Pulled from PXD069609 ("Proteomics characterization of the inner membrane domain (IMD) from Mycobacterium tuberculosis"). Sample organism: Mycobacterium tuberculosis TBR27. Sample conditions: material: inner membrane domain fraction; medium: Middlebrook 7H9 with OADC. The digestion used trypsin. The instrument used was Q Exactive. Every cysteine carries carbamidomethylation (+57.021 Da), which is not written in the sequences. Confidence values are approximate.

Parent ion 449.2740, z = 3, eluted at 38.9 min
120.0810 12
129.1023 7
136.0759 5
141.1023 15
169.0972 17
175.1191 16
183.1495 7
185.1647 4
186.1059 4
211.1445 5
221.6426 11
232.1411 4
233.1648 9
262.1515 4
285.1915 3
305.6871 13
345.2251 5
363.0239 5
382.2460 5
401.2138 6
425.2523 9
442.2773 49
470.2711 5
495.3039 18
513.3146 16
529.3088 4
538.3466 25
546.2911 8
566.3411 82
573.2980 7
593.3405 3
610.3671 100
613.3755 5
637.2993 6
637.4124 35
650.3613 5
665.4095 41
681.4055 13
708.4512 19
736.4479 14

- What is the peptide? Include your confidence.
  RLAPGAVAPAPLGR
Chance of being right: 0.99

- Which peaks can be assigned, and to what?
  610.3671 y6+, 566.3411 b6+, 442.2773 y4+, 665.4095 b7+, 637.4124 a7+, 538.3466 a6+, 708.4512 a8+, 495.3039 b5+, 169.0972 internal AP, 513.3146 y5+, 175.1191 y1+, 141.1023 internal AP-CO, 736.4479 b8+, 681.4055 y7+, 305.6871 y6++, 221.6426 y4++, 425.2523 y4-NH3+, 183.1495 internal PL-CO, 211.1445 internal PL, 345.2251 y3+, 232.1411 y2+, 593.3405 y6-NH3+

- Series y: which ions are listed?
  y1, y2, y3, y4, y5, y6 and y7.

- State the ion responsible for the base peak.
  m/z 610.3671 represents y6+, namely the last 6 residues (PAPLGR), charge 1+.

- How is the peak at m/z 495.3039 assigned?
  What appears at m/z 495.3039 is b5+, namely the first 5 residues (RLAPG), charge 1+.